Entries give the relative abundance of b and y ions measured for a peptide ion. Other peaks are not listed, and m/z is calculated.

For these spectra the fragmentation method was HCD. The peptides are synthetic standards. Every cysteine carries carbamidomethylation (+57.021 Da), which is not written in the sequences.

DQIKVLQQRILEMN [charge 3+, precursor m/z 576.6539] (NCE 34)
133.061 100 y1
244.093 95 b2
264.101 10 y2
349.216 1 b6^2
357.177 22 b3
393.144 1 y3
477.274 1 b8^2
485.272 4 b4
555.325 31 b9^2
584.340 16 b5
611.867 29 b10^2
668.409 24 b11^2
686.392 3 y11^2
697.424 6 b6
732.930 90 b12^2
742.935 2 y12^2
775.413 3 y6
798.451 13 b13^2
903.472 1 y7

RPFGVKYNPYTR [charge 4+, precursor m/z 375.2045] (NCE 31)
127.584 1 b2^2
175.119 36 y1
254.161 54 b2
268.645 29 y4^2
276.167 100 y2
343.211 1 b6^2
401.230 8 b3
424.742 20 b7^2
439.230 70 y3
458.251 24 b4
481.764 19 b8^2
520.780 1 y8^2
536.283 35 y4
549.291 2 y9^2
557.319 54 b5
650.326 5 y5
685.414 15 b6
813.389 8 y6
848.478 7 b7
941.484 2 y7

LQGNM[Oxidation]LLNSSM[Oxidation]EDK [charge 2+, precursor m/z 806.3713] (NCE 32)
147.113 13 y1
242.150 84 b2
262.140 29 y2
299.171 18 b3
391.182 13 y3
413.214 10 b4
470.208 1 y8^2
538.218 18 y4
560.250 15 b5
600.268 3 y10^2
625.250 31 y5
673.334 9 b6
712.282 57 y6
749.829 5 y13^2
786.418 5 b7
826.325 100 y7
900.461 2 b8
939.409 75 y8
987.493 2 b9
1052.493 38 y9
1199.528 10 y10
1221.560 1 b11
1313.571 5 y11
1370.593 38 y12

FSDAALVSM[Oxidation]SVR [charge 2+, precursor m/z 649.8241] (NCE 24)
175.119 9 y1
235.108 17 b2
274.187 4 y2
347.681 1 y6^2
350.135 30 b3
361.219 8 y3
404.223 1 y7^2
421.172 23 b4
439.742 1 y8^2
475.260 1 y9^2
492.209 36 b5
508.255 13 y4
532.774 2 y10^2
576.290 2 y11^2
595.287 100 y5
605.293 35 b6
694.355 96 y6
704.361 20 b7
791.393 3 b8
807.439 75 y7
878.476 42 y8
938.429 1 b9
949.514 11 y9
1025.461 1 b10
1064.541 18 y10
1124.529 1 b11
1151.573 5 y11

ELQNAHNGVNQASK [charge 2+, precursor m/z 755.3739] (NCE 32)
147.113 36 y1
234.145 74 y2
243.134 9 b2
305.182 49 y3
371.193 19 b3
433.241 10 y4
477.741 19 y9^2
485.235 12 b4
513.260 13 y10^2
539.257 17 b10^2
547.283 47 y5
556.273 24 b5
570.281 34 y11^2
603.286 5 b11^2
634.311 31 y12^2
638.805 7 b12^2
646.352 6 y6
690.853 26 y13^2
693.331 29 b6
703.373 65 y7
807.374 18 b7
817.416 91 y8
864.396 10 b8
954.475 100 y9
963.464 31 b9
1025.512 40 y10
1077.507 25 b10
1139.555 52 y11
1205.566 13 b11
1267.614 7 y12
1276.603 17 b12
1363.635 10 b13

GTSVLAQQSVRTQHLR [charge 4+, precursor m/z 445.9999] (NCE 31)
159.076 19 b2
175.119 14 y1
288.203 2 y2
405.738 6 y6^2
418.234 2 y10^3
425.262 3 y3
455.272 10 y7^2
479.608 3 y12^3
498.789 52 y8^2
562.818 69 y9^2
564.312 6 b11^2
626.847 57 y10^2
662.366 100 y11^2
718.908 86 y12^2

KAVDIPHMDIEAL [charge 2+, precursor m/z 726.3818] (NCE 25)
132.102 5 y1
200.139 5 b2
203.139 8 y2
299.208 6 b3
332.182 5 y3
381.219 2 b7^2
414.235 12 b4
445.266 2 y4
446.739 2 b8^2
504.253 26 b9^2
527.319 43 b5
560.795 22 b10^2
624.372 2 b6
625.316 91 b11^2
660.834 100 b12^2
691.333 2 y6
761.430 7 b7
828.392 4 y7
892.471 6 b8
925.445 36 y8
1007.498 5 b9
1038.529 7 y9
1120.582 10 b10
1153.556 5 y10
1249.625 4 b11
1252.624 4 y11
1323.661 5 y12

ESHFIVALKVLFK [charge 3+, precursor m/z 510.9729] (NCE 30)
147.113 100 y1
294.181 24 y2
407.265 27 y3
409.779 19 y7^2
506.334 44 y4
614.293 25 b5
634.429 37 y5
713.362 27 b6
784.399 47 b7
818.550 23 y7
917.618 33 y8

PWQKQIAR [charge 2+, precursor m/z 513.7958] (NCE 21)
175.119 17 y1
246.156 11 y2
284.139 74 b2
412.198 35 b3
465.269 42 y7^2
487.299 34 y4
540.293 15 b4
615.394 39 y5
743.452 100 y6
781.436 10 b6
929.532 11 y7

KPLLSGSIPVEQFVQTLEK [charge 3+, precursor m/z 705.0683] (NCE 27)
147.113 19 y1
276.155 17 y2
389.239 9 y3
432.745 8 y7^2
447.276 8 b9^2
490.287 28 y4
496.774 9 y8^2
561.332 21 b11^2
618.346 66 y5
625.361 25 b12^2
659.356 39 y11^2
698.895 9 b13^2
717.414 100 y6
748.430 12 b14^2
796.493 38 b8
864.483 99 y7
1121.584 60 y9
1249.715 17 b12

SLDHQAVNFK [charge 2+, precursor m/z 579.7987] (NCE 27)
147.113 30 y1
201.123 20 b2
294.181 34 y2
316.150 9 b3
326.656 1 b6^2
376.190 2 b7^2
408.224 34 y3
422.227 86 y7^2
433.212 7 b8^2
453.209 25 b4
479.741 100 y8^2
506.746 4 b9^2
507.293 15 y4
536.283 17 y9^2
578.330 46 y5
581.268 32 b5
652.305 27 b6
706.388 44 y6
751.373 35 b7
843.447 22 y7
865.416 36 b8
958.474 34 y8
1012.485 21 b9

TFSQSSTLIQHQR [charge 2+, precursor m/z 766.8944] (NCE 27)
175.119 16 y1
249.123 28 b2
303.178 16 y2
440.236 33 y3
568.295 53 y4
599.320 11 y10^2
642.836 100 y11^2
681.379 30 y5
716.371 17 y12^2
794.463 24 y6
895.511 26 y7
982.543 35 y8
1069.575 52 y9
1197.633 12 y10
1284.666 26 y11

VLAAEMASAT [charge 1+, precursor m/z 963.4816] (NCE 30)
120.066 2 y1
191.103 3 y2
213.160 51 b2
278.135 6 y3
284.197 94 b3
349.172 5 y4
355.234 62 b4
480.212 12 y5
484.277 100 b5
609.255 3 y6
615.317 72 b6
686.354 33 b7
773.386 13 b8
844.423 5 b9